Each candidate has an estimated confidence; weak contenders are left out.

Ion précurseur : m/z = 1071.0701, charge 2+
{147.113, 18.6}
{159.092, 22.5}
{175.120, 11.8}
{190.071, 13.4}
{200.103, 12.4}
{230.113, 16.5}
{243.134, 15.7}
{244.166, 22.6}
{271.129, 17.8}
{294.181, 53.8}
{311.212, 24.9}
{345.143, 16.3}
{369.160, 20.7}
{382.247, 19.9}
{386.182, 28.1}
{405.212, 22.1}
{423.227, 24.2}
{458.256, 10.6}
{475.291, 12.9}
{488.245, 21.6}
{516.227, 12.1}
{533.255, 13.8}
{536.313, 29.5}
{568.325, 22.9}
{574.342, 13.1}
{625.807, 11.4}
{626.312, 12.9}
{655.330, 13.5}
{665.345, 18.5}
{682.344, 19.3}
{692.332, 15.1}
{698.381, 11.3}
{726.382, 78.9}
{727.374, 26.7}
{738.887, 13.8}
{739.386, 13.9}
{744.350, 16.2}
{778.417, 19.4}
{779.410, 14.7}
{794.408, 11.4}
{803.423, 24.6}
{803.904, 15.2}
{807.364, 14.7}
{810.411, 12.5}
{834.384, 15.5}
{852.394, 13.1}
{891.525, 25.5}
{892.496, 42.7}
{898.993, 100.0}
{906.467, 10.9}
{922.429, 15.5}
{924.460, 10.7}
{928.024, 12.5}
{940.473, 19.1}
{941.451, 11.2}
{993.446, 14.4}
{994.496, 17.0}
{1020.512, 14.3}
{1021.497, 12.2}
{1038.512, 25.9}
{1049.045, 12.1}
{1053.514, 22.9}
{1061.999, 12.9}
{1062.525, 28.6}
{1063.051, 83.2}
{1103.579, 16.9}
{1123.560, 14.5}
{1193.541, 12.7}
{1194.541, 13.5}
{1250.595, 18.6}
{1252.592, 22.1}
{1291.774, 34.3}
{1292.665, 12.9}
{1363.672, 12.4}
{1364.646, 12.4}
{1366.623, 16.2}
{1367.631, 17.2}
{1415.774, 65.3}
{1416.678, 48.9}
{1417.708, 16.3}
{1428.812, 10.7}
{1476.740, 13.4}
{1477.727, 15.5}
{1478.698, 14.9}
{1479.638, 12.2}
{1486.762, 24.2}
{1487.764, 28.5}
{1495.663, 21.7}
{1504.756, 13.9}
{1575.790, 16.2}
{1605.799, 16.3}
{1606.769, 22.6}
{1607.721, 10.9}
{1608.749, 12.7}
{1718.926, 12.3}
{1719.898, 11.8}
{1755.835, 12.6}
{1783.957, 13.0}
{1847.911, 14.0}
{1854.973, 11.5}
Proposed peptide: TQDPAK(me)APNTPDILEIEFK
Reliability: 0.85
Also possible: -
Mods: methylation on K6
Elemental formula: C96H153N23O32
Precursor mass error: +9.5 ppm
Intensity explained: 38%
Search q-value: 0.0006
Order not fixed by the main ion series: T1-Q2, P4-K6, P8-T10, P11-D12
Peaks accounted for:
147.11	y1+
230.11	b2+
294.18	y2+
345.14	b3+
382.25	int(PAK(me)A)
405.21	y3-H2O+
423.23	y3+
536.31	y4+
625.81	b12++
626.31	b12++ iso1
655.33	b6+
665.35	y5+
682.34	b13++
698.38	a7+
726.38	b7+
738.89	b14++
739.39	b14++ iso1
794.41	b15-H2O++
803.42	b15++
891.53	y7+
898.99	y16++
924.46	b17++
1020.51	b10-H2O+
1021.50	b10-NH3+
1038.51	b10+
1103.58	y9+
1250.60	b12+
1363.67	b13+
1486.76	y13+
1487.76	y13+ iso1
1605.80	b15+
1718.93	b16+
1847.91	b17+

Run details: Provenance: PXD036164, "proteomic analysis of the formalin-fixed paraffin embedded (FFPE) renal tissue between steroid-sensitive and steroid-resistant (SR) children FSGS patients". The sample material stems from Homo sapiens. Digest: trypsin. The instrument was Q Exactive HF, and the fragmentation method was HCD.